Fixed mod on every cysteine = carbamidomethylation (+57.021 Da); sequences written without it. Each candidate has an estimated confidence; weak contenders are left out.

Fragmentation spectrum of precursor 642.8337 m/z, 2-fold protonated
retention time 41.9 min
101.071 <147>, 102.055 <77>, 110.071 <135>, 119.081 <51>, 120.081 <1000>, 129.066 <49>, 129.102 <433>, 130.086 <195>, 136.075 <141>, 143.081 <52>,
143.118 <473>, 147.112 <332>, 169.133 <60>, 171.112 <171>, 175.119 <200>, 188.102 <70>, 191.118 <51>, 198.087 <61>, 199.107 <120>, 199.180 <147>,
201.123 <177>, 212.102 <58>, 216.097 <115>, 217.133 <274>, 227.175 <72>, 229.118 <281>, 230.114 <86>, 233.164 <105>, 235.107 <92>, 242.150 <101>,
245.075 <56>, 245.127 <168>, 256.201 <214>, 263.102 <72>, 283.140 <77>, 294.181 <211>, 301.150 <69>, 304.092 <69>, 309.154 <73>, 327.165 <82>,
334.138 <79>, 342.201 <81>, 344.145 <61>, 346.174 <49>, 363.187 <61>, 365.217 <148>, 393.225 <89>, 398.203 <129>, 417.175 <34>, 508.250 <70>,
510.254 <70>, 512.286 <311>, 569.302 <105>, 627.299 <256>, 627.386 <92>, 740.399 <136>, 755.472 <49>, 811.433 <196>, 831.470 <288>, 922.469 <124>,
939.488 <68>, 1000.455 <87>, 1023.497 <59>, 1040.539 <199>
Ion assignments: 101.071 is imm. Q; 120.081 is imm. F; 129.102 is y1-H2O+; 130.086 is y1-NH3+; 147.112 is y1+; 217.133 is a2+; 245.127 is b2+; 283.140 is int. TQA-H2O; 294.181 is y2+; 301.150 is int. TQA; 309.154 is int. PTQ-H2O; 327.165 is int. PTQ; 334.138 is int. N(+0.98)FA; 346.174 is b3+; 365.217 is y3+; 398.203 is int. PTQA; 512.286 is y4+; 569.302 is y10++; 740.399 is y6+; 811.433 is y7+; 922.469 is y8-NH3+; 939.488 is y8+; 1040.539 is y9+
Candidate: FPTQALN(+0.98)FAFK
Chance of being right: 99%
Mods: deamidation on N7; Theoretical neutral mass: 1283.6550 Da; Precursor error: -1.7 ppm; Order not shown by the fragments: L6-N7

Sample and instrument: Organism: Homo sapiens. Sample details: run type: fraction series; strain: MHCC97H; material: cells; health: hepatocellular carcinoma; method: Q Exactive, data-dependent LC-MS/MS. Fragmented using HCD.